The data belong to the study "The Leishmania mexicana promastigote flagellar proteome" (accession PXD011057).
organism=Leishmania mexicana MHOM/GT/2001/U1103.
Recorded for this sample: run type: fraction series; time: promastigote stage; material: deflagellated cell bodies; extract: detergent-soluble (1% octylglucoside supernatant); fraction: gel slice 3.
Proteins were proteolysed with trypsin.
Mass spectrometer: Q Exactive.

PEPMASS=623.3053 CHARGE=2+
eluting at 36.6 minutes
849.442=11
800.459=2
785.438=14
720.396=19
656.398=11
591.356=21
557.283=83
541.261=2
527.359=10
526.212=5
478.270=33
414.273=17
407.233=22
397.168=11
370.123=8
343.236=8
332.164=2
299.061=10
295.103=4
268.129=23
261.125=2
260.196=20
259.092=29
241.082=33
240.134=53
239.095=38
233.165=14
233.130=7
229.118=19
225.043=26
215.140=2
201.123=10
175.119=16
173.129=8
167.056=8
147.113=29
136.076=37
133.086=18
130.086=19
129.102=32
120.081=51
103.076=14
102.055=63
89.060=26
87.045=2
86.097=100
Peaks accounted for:
86.097,imm(L/I)
102.055,imm(E)
129.102,y1-18
130.086,y1-17
147.113,y1
240.134,a3
260.196,y2
268.129,b3
332.164,internal LAM[+15.9949]
343.236,y3-64
397.168,b4
407.233,y3
414.273,y4-64
478.270,y4
526.212,b5
527.359,y5-64
591.356,y5
656.398,y6-64
720.396,y6
785.438,y7-64
849.442,y7
Assignment: [-17.0265]-QGVEEELAM[+15.9949]LK, 99%
Intensity explained: 53% | Backbone bonds with an ion: 8 of 10 | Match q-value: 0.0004 | Measured neutral mass: 1244.596 Da